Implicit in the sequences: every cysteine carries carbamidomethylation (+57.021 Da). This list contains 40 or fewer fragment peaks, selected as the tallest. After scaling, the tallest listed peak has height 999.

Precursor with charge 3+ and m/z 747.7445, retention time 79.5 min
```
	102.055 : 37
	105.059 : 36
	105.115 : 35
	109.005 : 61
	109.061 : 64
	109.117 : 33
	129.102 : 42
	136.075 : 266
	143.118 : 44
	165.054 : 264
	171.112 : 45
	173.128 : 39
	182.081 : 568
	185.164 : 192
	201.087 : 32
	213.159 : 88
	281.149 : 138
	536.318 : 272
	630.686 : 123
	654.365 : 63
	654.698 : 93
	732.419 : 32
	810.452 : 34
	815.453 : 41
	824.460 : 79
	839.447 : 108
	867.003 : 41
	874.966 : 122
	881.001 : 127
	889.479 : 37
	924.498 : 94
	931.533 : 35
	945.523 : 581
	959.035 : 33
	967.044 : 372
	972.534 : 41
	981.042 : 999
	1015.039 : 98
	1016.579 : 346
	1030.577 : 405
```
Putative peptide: IVEDINKRREPLPSLEAVY
Assignment confidence: probable
Modified residues: none
Formula: C100H165N27O31
Calculated monoisotopic mass: 2240.2165 Da
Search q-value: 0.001
Neutral mass: 2240.212 Da
Stretches of unproven order: I1-V2, E3-L12, P13-S14
Explained peaks:
| m/z | ion |
|---|---|
| 102.055 | Imm-E |
| 136.075 | Imm-Y |
| 143.118 | int. AV-CO |
| 171.112 | int. AV |
| 182.081 | y(1) |
| 185.164 | a(2) |
| 201.087 | int. EA |
| 213.159 | b(2) |
| 281.149 | y(2) |
| 732.419 | b(12)(2+) |
| 815.453 | b(14)-H2O(2+) |
| 824.460 | b(14)(2+) |
| 881.001 | b(15)(2+) |
| 945.523 | b(16)(2+) |
| 972.534 | b(17)-NH3(2+) |
| 981.042 | b(17)(2+) |
| 1015.039 | y(17)(2+) |
| 1030.577 | b(18)(2+) |

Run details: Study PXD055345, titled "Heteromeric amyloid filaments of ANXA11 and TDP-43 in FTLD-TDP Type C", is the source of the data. Species sampled: Homo sapiens. Sample conditions: material: prefrontal cortex, sarkosyl-insoluble filament extract; clinical group: FTLD-TDP type C; extract: sarkosyl-insoluble, chymotrypsin digest; fraction: 4. Proteolysis was carried out with chymotrypsin. Tandem mass spectra were obtained on Q Exactive Plus by means of HCD fragmentation.